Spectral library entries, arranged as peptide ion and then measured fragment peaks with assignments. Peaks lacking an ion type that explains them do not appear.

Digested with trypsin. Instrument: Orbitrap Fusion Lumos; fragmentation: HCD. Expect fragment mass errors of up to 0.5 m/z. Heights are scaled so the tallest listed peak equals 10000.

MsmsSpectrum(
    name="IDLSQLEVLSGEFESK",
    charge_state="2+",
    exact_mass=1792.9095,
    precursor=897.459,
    peaks={
    201.12: (2157, "a2"),
    216.13: (1646, "y2-H2O"),
    229.10: (4448, "b2"),
    234.18: (2223, "y2"),
    342.20: (2670, "b3"),
    345.23: (1288, "y3-H2O"),
    363.12: (1413, "y3"),
    411.31: (1271, "b4-H2O"),
    429.22: (1365, "b4"),
    510.32: (3742, "y4"),
    511.30: (1222, "y4 iso1"),
    529.28: (842, "a5"),
    539.38: (2106, "b5-H2O"),
    557.32: (3431, "b5"),
    639.37: (1082, "y5"),
    642.41: (1095, "a6"),
    652.37: (1919, "b6-H2O"),
    670.42: (1655, "b6"),
    674.54: (894, "y12-H2O^2"),
    696.35: (4887, "y6"),
    697.28: (1127, "y6 iso1"),
    783.40: (10000, "y7"),
    784.38: (1931, "y7 iso1"),
    799.44: (861, "b7"),
    879.48: (1027, "y8-NH3"),
    995.55: (7705, "y9"),
    996.54: (3239, "y9 iso1"),
    1124.62: (9814, "y10"),
    1125.59: (4747, "y10 iso1"),
    1237.68: (7513, "y11"),
    1238.70: (4384, "y11 iso1"),
    1365.77: (2420, "y12"),
    1366.75: (1464, "y12 iso1"),
    1452.84: (3850, "y13"),
    1453.73: (2664, "y13 iso1")
}
)
ID confidence: 0.99

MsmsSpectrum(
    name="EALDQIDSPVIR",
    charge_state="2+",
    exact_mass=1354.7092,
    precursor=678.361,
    peaks={
    173.11: (1021, "a2"),
    175.13: (895, "y1"),
    183.10: (840, "b2-H2O"),
    201.12: (2385, "b2"),
    288.26: (337, "y2"),
    296.12: (860, "b3-H2O"),
    314.20: (473, "b3"),
    411.25: (1503, "b4-H2O"),
    429.26: (520, "b4"),
    455.40: (1055, "y8-H2O^2"),
    467.36: (262, "y4-NH3"),
    484.42: (2074, "y4"),
    485.39: (445, "y4 iso1"),
    539.30: (745, "b5-H2O"),
    557.32: (623, "b5"),
    571.41: (5454, "y5"),
    572.37: (1261, "y5 iso1"),
    652.43: (374, "b6-H2O"),
    668.46: (318, "y6-H2O"),
    670.40: (244, "b6"),
    686.44: (10000, "y6"),
    687.43: (2590, "y6 iso1"),
    799.51: (5747, "y7"),
    800.47: (2207, "y7 iso1"),
    909.62: (318, "y8-H2O"),
    910.60: (1339, "y8-NH3"),
    911.57: (485, "y8-NH3 iso1"),
    927.59: (3428, "y8"),
    928.55: (1526, "y8 iso1"),
    1025.59: (870, "y9-NH3"),
    1026.53: (189, "y9-NH3 iso1"),
    1042.63: (5786, "y9"),
    1043.61: (2632, "y9 iso1"),
    1155.69: (1169, "y10"),
    1156.70: (595, "y10 iso1")
}
)
ID confidence: 0.99

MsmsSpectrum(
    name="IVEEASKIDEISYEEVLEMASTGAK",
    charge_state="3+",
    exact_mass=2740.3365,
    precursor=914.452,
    peaks={
    185.16: (3858, "a2"),
    213.13: (2420, "b2"),
    376.30: (2713, "y4"),
    463.20: (5986, "y5"),
    471.17: (2385, "b4"),
    534.33: (3778, "y6"),
    629.26: (2423, "b6"),
    648.90: (2290, "b12-H2O^2"),
    665.32: (5826, "y7"),
    666.34: (2493, "y7 iso1"),
    740.40: (2317, "b7-NH3"),
    776.48: (2424, "y8-H2O"),
    794.44: (8984, "y8"),
    795.45: (5651, "y8 iso1"),
    870.55: (2537, "b8"),
    907.53: (10000, "y9"),
    908.51: (6474, "y9 iso1"),
    1006.54: (4687, "y10"),
    1114.54: (4017, "b10"),
    1115.60: (2585, "b10 iso1"),
    1135.66: (7024, "y11"),
    1136.58: (3814, "y11 iso1"),
    1227.58: (2424, "b11"),
    1264.74: (2633, "y12")
}
)
ID confidence: 0.99

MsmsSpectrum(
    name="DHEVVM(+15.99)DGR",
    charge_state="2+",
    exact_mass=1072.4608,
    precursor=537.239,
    peaks={
    225.13: (2261, "a2"),
    232.11: (5304, "y2"),
    235.07: (881, "b2-H2O"),
    253.11: (10000, "b2"),
    347.20: (880, "y3"),
    364.17: (1470, "b3-H2O"),
    382.19: (6491, "b3"),
    383.12: (1262, "b3 iso1"),
    479.91: (3458, "y8^2"),
    481.28: (2506, "b4"),
    494.24: (1670, "y4"),
    528.47: (7974, "parent-H2O^2"),
    580.33: (953, "b5"),
    593.32: (2660, "y5"),
    594.29: (1224, "y5 iso1"),
    692.39: (6098, "y6"),
    693.33: (1894, "y6 iso1"),
    803.37: (700, "y7-H2O"),
    821.43: (8549, "y7"),
    822.53: (3596, "y7 iso1"),
    842.34: (843, "b7")
}
)
ID confidence: 0.99